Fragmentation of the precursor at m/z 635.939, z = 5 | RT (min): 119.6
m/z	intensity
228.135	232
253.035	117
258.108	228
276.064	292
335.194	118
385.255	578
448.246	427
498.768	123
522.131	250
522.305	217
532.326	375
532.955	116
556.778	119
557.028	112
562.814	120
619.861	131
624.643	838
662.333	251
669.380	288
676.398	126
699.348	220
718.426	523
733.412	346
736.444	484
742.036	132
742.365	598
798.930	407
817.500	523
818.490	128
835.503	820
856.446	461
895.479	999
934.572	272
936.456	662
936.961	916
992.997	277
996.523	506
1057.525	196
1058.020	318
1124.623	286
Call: VTLAHLTVVQELC(cam)DMDLLKTPEHFPIR (very strong, 99%)
Theoretical neutral mass: 3174.6570 Da
Matched intensity: 88%
Backbone bonds with an ion: 16 of 26
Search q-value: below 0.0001
Protein's organism: Nematostella vectensis
Measured neutral mass: 3174.659 Da
Labelled peaks:
- int VQ, 228.135
- int QE, 258.108
- int C(cam)D, 276.064
- y5 2+, 335.194
- y3, 385.255
- y7 2+, 448.246
- y8 2+, 498.768
- int C(cam)DMD, 522.131
- b5, 522.305
- y4, 532.326
- y13 3+, 532.955
- y9 2+, 562.814
- y15 3+, 624.643
- y16 3+, 662.333
- y5, 669.380
- b7-H2O, 718.426
- y12 2+, 733.412
- b7, 736.444
- y13 2+, 798.930
- b8-H2O, 817.500
- b8, 835.503
- y14 2+, 856.446
- y7, 895.479
- b9, 934.572
- y15 2+, 936.456
- y15 2+ isotope, 936.961
- y16 2+, 992.997
- y8, 996.523
- y17 2+, 1057.525
- y17 2+ isotope, 1058.020
- y9, 1124.623

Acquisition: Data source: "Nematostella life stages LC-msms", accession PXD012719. In terms of species, the sample is from Nematostella vectensis. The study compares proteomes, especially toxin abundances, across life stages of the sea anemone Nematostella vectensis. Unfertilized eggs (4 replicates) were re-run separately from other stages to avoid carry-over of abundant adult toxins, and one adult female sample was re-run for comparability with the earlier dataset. Protease: trypsin. Tandem mass spectra were obtained on Q Exactive by means of HCD fragmentation.